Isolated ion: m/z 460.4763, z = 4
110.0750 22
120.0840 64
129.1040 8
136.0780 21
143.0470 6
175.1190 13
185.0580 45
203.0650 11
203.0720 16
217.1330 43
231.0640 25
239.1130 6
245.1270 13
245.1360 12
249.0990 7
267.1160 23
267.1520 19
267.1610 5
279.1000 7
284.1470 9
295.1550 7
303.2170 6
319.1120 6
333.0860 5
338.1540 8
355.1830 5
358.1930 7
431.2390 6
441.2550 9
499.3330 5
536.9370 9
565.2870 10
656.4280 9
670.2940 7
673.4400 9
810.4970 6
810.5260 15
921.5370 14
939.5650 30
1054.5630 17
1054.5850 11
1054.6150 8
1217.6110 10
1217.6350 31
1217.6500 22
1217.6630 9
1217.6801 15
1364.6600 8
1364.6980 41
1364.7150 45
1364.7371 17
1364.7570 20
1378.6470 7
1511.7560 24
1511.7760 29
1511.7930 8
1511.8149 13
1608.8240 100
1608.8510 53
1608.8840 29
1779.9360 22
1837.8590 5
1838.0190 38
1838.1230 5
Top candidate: DDPFFYDEHTLRKR (99%)
Theoretical neutral mass: 1837.8747 Da
Error: +0.7 ppm
Intensity explained: 33%
Order taken from the database: T10-R12
Annotation: 136.0780 Imm-Y | 175.1190 y1 | 203.0650 a2 | 231.0640 b2 | 303.2170 y2 | 499.3330 internal TLRK | 536.9370 y12+++ | 656.4280 y5-NH3 | 670.2940 internal PFFYD | 673.4400 y5 | 810.4970 y6 | 921.5370 y7-H2O | 939.5650 y7 | 1054.5850 y8 | 1217.6350 y9 | 1364.7150 y10 | 1511.7760 y11 | 1608.8240 y12

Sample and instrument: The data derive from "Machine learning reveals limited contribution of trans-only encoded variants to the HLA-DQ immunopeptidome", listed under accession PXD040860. The sample was taken from Homo sapiens. Sample details: run type: fraction series; strain: IHW09100; material: HLA-homozygous B lymphoblastoid cells; medium: RPMI with 15% fetal bovine serum and sodium pyruvate; extract: HLA-DQ-bound peptides (SPVL3 antibody affinity eluate); fraction: RP-HPLC fraction 20. The peptides under study were measured in the absence of a protease digestion step. The mass spectrometer was TripleTOF 5600.